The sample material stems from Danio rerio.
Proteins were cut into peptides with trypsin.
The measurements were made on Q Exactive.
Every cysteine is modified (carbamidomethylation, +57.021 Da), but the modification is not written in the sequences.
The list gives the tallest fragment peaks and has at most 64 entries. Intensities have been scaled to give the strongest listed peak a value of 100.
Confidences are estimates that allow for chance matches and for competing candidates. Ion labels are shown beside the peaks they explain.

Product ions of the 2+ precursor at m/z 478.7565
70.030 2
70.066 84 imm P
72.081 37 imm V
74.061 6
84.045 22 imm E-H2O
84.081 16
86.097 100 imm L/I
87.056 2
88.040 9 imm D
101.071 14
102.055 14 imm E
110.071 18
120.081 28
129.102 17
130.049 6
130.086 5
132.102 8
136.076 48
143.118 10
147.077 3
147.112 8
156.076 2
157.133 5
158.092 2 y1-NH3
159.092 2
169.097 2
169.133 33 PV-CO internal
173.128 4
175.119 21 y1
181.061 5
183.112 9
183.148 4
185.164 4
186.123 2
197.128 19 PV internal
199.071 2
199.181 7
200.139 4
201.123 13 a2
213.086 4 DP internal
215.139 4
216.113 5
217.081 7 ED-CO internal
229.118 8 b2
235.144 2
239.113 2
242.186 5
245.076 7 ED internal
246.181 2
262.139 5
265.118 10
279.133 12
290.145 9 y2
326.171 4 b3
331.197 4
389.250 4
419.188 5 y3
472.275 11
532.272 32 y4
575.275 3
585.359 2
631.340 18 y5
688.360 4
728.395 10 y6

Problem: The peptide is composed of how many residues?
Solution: Number of residues: 8.

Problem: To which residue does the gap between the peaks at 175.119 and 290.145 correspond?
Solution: The gap is 115.026, which matches aspartate (D), residue mass 115.027.

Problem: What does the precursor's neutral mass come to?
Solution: The calculation (m/z − 1.00728) × 2 returns 955.498 Da.

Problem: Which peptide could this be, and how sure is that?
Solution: LDPVIEDR
Conf.: confident

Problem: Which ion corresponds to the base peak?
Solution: m/z 86.097: imm L/I, the immonium ion of leucine or isoleucine.